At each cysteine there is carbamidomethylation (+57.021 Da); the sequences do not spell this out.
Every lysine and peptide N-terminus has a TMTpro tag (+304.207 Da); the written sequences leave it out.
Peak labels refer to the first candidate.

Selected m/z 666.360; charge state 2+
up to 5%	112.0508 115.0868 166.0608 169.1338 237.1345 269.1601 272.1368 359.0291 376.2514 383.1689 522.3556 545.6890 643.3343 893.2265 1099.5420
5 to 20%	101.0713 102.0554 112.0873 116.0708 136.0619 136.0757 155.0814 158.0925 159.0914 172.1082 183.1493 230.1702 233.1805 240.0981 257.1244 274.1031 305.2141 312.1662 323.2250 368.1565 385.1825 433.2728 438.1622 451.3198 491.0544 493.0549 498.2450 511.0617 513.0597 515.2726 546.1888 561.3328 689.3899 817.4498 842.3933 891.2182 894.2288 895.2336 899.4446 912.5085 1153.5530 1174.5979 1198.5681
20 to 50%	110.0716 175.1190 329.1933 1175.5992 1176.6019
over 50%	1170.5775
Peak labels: 175.12 y1; 329.19 y3; 515.27 y4; 643.33 y5; 899.44 y7; 433.27 b1; 561.33 b2; 689.39 b3; 817.45 b4; 158.09 y1-NH3; 312.17 y3-NH3; 498.25 y4-NH3; 385.18 int. QQQ; 101.07 imm Q; 112.09 imm R-NH3; 159.09 imm W; 305.21 cleaved tag
Possible sequences:
- QQQQWPGR	very strong
Modifications: only the fixed ones
Chemical formula: C52[13C]7H91N17[15N]2O16
Calculated monoisotopic mass: 1330.7067 Da
Share of listed intensity explained: 28%
Backbone bonds with an ion: 6 of 7
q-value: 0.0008
Organism: Homo sapiens
Order not fixed by the main ion series: P6-G7

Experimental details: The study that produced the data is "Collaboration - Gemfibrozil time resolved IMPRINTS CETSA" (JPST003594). Source organism: Homo sapiens. Recorded for this sample: strain: PC3; fraction: 7. The peptides result from digestion with trypsin. MS instrument: Q Exactive | fragmentation: HCD.